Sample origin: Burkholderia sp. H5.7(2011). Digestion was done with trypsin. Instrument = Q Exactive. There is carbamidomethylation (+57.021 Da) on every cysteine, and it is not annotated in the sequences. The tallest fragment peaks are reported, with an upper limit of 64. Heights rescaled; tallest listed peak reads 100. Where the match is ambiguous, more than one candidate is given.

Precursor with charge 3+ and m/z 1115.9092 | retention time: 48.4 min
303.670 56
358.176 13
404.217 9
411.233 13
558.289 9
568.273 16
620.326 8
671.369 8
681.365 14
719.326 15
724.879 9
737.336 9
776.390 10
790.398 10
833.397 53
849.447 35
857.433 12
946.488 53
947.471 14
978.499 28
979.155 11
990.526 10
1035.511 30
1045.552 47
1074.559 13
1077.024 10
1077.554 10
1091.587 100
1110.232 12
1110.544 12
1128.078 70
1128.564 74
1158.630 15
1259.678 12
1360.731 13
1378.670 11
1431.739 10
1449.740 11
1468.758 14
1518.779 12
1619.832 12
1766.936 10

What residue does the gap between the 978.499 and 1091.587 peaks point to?
The spacing comes out at 113.088. That corresponds to leucine or isoleucine (L/I), residue mass 113.084.

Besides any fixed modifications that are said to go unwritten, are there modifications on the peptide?
No modification to report.

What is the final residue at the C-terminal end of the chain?
A (alanine).

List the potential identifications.
NKPAPQNLDIPPYMFTSATTLVIGKDEKGEA
Match probability: 99%

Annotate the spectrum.
404.217,y4
776.390,y7
833.397,y8
946.488,y9
1045.552,y10
1158.630,y11
1259.678,y12
1360.731,y13
1518.779,y15
1619.832,y16
1766.936,y17
1128.078,y21 2+
411.233,b4
978.499,b9
1091.587,b10
724.879,b13 2+
790.398,b14 2+
1074.559,b10-NH3
1431.739,b13-NH3
1035.511,b19-NH3 2+
1110.232,precursor-NH3 3+
358.176,internal-PPY
568.273,internal-PQNLD
737.336,internal-PPYMFT

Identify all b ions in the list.
b4, b9, b10, b13 and b14.

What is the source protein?
Ubiquinol-cytochrome c reductase iron-sulfur subunit (WS90_30910, A0A118KDM5, Burkholderia cepacia), residues 176 to 206 (not unique: other genes encoding it, 1).